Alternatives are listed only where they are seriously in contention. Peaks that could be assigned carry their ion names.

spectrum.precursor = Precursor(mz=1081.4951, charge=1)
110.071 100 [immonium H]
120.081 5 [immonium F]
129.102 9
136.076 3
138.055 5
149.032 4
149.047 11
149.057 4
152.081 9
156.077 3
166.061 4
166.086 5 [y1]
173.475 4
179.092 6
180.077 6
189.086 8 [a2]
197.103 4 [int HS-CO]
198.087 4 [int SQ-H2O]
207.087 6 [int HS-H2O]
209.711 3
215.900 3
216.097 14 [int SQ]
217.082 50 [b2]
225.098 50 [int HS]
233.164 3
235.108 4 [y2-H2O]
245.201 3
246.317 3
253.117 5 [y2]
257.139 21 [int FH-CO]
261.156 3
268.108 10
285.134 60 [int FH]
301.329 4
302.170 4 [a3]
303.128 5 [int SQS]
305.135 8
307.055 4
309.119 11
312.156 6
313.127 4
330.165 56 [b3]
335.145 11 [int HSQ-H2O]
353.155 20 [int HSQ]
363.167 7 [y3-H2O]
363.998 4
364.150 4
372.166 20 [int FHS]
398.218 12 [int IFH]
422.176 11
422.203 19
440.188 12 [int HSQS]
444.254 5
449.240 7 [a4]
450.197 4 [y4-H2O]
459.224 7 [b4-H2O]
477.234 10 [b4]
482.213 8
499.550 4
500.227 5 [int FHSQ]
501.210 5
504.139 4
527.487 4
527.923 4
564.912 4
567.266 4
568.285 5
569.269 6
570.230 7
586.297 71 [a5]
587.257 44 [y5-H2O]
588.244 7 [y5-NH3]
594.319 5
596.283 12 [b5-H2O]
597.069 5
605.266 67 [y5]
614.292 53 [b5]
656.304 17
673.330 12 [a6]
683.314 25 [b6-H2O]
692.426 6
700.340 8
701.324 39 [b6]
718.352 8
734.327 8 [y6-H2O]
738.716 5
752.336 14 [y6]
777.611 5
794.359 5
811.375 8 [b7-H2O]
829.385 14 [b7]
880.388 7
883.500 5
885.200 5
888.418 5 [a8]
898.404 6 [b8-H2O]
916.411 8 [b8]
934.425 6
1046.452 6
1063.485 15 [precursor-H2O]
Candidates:
1) SEIFHSQSF, 99%
Modifications: none | Chemical formula: C49H68N12O16 | Error: +0.2 ppm | Share of listed intensity explained: 74% | Protein: Septin-10 (SEPTIN10, Q9P0V9) | Residues: 427-435 | Species: Homo sapiens | Neutral mass: 1080.488 Da | Order taken from the database: S1-E2

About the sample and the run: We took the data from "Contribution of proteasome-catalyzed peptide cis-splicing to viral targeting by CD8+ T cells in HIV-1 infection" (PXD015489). This sample is of Homo sapiens origin. Recorded for this sample: strain: C8166; material: T cell line cells; treatment: uninfected; extract: HLA class I-bound peptides (W6/32 immunoprecipitation). Data were acquired on peptides that had not been treated with a protease. The instrument used was Orbitrap Fusion Lumos.